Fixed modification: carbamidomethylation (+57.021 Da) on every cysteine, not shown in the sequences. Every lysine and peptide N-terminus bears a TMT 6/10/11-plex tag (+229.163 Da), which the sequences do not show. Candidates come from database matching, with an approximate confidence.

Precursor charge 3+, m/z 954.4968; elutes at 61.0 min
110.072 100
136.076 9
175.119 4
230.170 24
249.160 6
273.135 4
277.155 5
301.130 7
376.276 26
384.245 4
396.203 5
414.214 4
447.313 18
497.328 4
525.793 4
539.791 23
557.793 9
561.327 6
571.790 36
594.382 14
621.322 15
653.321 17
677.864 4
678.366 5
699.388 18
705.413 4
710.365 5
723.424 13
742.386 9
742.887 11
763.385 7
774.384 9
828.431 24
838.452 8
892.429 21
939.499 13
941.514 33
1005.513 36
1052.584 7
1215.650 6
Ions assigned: y1 at 376.276, y2 at 447.313, y3 at 594.382, y4 at 723.424, y5 at 838.452, y6 at 939.499, y7 at 1052.584, y8 at 1215.650, b3 at 561.327, b5 at 763.385, b6 at 892.429, b7 at 1005.513, b8++ at 571.790, b9++ at 653.321, b11++ at 774.384, y4-H2O at 705.413, b2-CH4SO at 384.245, b3-CH4SO at 497.328, b5-CH4SO at 699.388, b6-CH4SO at 828.431, b7-CH4SO at 941.514, YL-CO internal at 249.160, HY-CO internal at 273.135, YL internal at 277.155, HY internal at 301.130, LHY internal at 414.214, immonium H at 110.072, immonium Y at 136.076, tag ion at 230.170
What it could be:
1) M(ox)AISDELHYLEVYLTDEFAK, probability 0.99
PTMs: oxidation on M1 | Calculated monoisotopic mass: 2860.4610 Da | Explained intensity: 84% | Cleavages seen: 15 of 19 | Source protein: Vacuolar protein sorting-associated protein 35 (Vps35, Q9EQH3) | Position in protein: 68-87

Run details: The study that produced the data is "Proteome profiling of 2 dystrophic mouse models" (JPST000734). The specimen is from Mus musculus. The sample: strain: C57BL/6 background; material: tibialis anterior muscle; health: mixed: healthy and Duchenne muscular dystrophy models; multiplexed genotypes: wild type, mdx, mdx52 (3 mice each); fraction: IEF fraction 26. Digestion enzyme: trypsin. Spectra were recorded on Q Exactive using HCD fragmentation.